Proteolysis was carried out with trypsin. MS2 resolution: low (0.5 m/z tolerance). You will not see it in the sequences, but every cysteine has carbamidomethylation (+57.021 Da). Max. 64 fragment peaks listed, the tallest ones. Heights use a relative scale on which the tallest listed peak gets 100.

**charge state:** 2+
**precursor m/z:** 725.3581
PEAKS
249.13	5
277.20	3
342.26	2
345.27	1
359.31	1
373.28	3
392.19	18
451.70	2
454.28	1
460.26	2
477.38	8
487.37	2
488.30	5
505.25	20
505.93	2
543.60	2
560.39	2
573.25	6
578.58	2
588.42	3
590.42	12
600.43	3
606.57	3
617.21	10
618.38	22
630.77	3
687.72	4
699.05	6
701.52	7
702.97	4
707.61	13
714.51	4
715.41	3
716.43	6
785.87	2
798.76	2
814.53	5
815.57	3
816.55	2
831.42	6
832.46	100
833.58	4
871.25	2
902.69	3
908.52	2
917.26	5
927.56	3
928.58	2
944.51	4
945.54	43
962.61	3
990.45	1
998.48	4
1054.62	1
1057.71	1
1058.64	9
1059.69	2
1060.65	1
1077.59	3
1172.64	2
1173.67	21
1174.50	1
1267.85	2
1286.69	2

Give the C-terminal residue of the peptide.
Arginine, written R.

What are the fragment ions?
373.28 y_3 | 488.30 y_4 | 617.21 y_5 | 832.46 y_7 | 945.54 y_8 | 1058.64 y_9 | 1173.67 y_10 | 277.20 b_2 | 392.19 b_3 | 505.25 b_4 | 618.38 b_5 | 962.61 b_8 | 1077.59 b_9 | 814.53 y_7-H2O | 927.56 y_8-H2O | 487.37 b_4-H2O | 600.43 b_5-H2O | 701.52 b_6-H2O | 944.51 b_8-H2O | 477.38 a_4 | 590.42 a_5 | 716.43 parent-H2O++ | 1174.50 y_10 iso1

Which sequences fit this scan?
1. YLDLITNEDSTR[Label:13C(6)15N(4)] - near certain

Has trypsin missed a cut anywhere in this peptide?
Zero.

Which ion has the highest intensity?
For m/z 832.46, the assignment is y_7: the last 7 residues (TNEDSTR), charge 1+.

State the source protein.
Lysine--tRNA ligase (lysS, Q53638), residues 163 to 174; the same sequence is also encoded elsewhere (other genes: 2).